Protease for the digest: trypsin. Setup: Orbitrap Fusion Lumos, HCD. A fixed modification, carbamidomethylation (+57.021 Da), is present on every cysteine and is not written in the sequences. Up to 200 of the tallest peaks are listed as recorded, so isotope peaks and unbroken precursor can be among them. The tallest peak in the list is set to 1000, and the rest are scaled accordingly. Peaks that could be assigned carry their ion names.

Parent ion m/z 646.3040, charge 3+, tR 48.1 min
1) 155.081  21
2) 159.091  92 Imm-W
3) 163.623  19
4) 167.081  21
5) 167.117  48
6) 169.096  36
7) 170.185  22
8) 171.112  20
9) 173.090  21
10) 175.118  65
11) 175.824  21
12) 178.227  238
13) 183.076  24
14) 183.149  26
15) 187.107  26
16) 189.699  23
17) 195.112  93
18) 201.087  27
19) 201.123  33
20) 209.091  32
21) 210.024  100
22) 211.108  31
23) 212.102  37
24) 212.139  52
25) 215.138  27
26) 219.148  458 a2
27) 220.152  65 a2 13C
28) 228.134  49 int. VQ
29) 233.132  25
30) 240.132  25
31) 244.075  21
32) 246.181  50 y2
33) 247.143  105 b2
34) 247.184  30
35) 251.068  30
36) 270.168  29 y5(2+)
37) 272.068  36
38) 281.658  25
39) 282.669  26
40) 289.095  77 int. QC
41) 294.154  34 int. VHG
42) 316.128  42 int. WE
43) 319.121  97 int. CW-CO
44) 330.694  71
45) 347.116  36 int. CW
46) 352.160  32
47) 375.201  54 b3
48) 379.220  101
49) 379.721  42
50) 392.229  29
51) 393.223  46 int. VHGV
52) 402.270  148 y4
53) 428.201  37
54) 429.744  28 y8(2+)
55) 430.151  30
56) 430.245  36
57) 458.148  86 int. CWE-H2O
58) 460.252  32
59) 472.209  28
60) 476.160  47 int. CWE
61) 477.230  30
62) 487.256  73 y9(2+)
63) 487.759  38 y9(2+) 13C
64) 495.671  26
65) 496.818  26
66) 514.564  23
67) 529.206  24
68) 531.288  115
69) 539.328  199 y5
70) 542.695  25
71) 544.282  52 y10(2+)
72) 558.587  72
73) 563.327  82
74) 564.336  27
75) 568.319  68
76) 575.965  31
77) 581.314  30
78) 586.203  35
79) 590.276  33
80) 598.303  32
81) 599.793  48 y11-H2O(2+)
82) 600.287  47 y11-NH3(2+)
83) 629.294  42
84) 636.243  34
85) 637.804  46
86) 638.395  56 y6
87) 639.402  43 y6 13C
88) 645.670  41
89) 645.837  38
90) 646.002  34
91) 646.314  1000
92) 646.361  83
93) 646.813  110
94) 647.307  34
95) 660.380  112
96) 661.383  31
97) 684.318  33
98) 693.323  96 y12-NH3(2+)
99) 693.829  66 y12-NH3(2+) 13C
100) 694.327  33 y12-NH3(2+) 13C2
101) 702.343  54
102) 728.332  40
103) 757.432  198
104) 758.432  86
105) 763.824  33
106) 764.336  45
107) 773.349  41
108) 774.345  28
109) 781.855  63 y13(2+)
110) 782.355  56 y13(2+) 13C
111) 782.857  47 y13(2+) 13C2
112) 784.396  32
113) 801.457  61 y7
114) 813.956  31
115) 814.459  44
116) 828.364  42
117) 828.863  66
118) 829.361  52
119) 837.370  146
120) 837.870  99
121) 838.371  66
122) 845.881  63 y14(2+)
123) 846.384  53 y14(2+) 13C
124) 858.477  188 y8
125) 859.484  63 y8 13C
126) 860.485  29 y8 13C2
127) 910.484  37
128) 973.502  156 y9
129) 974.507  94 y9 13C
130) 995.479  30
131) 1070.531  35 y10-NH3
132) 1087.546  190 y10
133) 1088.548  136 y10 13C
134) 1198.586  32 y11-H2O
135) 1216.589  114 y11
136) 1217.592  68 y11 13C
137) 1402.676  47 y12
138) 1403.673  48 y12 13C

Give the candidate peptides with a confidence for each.
FVQCWENN[Deamidated]GYVHGVVK - very high, 99%

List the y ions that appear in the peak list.
y2, y4, y5, y6, y7, y8, y9, y10, y11, y12, y13 and y14.

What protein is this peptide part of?
Collagen alpha-4(VI) chain (CGI_10009194, K1PTA3, Magallana gigas), residues 879 to 894 (not unique: other genes encoding it, 1).

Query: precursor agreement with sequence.
The theoretical m/z is 646.3052, which gives an error of -1.9 ppm.